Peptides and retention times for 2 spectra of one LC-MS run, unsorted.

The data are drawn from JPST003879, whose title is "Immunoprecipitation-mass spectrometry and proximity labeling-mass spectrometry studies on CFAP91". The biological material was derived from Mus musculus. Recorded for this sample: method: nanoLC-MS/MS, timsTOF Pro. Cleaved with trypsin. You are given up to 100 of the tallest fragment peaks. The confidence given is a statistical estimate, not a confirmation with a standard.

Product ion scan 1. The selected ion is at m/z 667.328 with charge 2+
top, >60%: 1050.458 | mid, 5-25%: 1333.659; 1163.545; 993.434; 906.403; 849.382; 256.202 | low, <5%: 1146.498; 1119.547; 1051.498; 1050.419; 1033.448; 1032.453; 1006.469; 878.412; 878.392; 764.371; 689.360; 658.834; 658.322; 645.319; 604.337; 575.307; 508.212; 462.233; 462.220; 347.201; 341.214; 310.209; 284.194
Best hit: [Carbamidomethyl]-IIGSGC[Carbamidomethyl]NLDTAR (fairly high, 85%) / anything else (very low, 15%)
Fragment annotation: y3 (347.201), y4 (462.233), y5 (575.307), y6 (689.360), y7 (849.382), y8 (906.403), y9 (993.434), y10 (1050.458), y11 (1163.545), b2 (284.194), b3 (341.214), y10-H2O (1032.453), y10-NH3 (1033.448), y11-NH3 (1146.498), a2 (256.202), precursor-H2O++ (658.322)
RT: 7.1 min

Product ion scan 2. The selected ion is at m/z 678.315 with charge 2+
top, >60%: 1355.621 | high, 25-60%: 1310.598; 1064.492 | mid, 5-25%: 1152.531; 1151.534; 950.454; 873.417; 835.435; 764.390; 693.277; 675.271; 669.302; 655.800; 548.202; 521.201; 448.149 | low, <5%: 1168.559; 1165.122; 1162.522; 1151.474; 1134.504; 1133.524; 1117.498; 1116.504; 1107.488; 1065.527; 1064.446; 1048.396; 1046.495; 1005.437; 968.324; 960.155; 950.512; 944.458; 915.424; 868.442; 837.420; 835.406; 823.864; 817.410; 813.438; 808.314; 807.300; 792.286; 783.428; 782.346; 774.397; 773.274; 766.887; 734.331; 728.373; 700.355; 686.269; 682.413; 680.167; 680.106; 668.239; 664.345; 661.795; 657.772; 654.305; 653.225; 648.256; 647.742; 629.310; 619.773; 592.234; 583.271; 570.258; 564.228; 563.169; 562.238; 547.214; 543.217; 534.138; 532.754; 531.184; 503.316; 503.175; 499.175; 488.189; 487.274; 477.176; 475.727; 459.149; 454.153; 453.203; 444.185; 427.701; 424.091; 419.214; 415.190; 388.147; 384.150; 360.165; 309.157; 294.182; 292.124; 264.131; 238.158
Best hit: [Carbamidomethyl]-FSNDATC[Carbamidomethyl]DIKK (fairly high, 85%) / anything else (very low, 15%)
Fragment annotation: y4 (503.316), y6 (764.390), y7 (835.435), y8 (950.454), y8++ (475.727), y9 (1064.492), y9++ (532.754), y10 (1151.534), b2 (292.124), b4 (521.201), b5 (592.234), b6 (693.277), b8 (968.324), y7-H2O (817.410), y9-H2O (1046.495), y10-H2O (1133.524), y10-NH3 (1134.504), b4-H2O (503.175), b6-H2O (675.271), a2 (264.131), precursor-H2O++ (669.302), precursor (1355.621), internal DATC[Carbamidomethyl] (448.149), y10 M+1 (1152.531)
RT: 4.4 min